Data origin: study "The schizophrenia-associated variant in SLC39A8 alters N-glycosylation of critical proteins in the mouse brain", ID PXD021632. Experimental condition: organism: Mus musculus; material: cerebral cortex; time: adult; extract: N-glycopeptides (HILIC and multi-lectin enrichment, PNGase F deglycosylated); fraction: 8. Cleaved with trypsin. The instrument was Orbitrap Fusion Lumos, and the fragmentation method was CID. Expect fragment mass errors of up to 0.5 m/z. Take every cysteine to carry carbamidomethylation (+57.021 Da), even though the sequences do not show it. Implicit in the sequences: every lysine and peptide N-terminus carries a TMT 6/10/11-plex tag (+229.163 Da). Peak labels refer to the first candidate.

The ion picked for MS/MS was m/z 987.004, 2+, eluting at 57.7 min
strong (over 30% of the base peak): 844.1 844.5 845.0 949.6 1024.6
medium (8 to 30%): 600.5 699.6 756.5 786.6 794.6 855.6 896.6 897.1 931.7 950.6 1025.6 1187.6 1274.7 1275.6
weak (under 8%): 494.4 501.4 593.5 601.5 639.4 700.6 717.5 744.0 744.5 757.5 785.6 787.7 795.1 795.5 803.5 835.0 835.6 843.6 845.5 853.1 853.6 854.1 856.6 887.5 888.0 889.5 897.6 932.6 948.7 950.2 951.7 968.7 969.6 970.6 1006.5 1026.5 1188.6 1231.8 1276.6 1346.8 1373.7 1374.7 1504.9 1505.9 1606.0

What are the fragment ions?
1024.6: y10
1187.6: y11
1274.7: y12
1373.7: y13
501.4: b3
600.5: b4
699.6: b5
786.6: b6
949.6: b7
1231.8: b10
1346.8: b11
1504.9: b13
1606.0: b14
1006.5: y10-H2O
931.7: b7-H2O
601.5: b4+i
700.6: b5+i
787.7: b6+i
1025.6: y10+i
1188.6: y11+i
1275.6: y12+i
1374.7: y13+i
1505.9: b13+i

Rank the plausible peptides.
LSAVVSYPNADSATVSY
Match probability: 0.99

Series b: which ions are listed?
b3, b4, b5, b6, b7, b10, b11, b13 and b14.

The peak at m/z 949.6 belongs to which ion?
Peak m/z 949.6 -> b7: the first 7 residues (LSAVVSY), charge 1+.

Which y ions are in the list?
y10, y11, y12 and y13.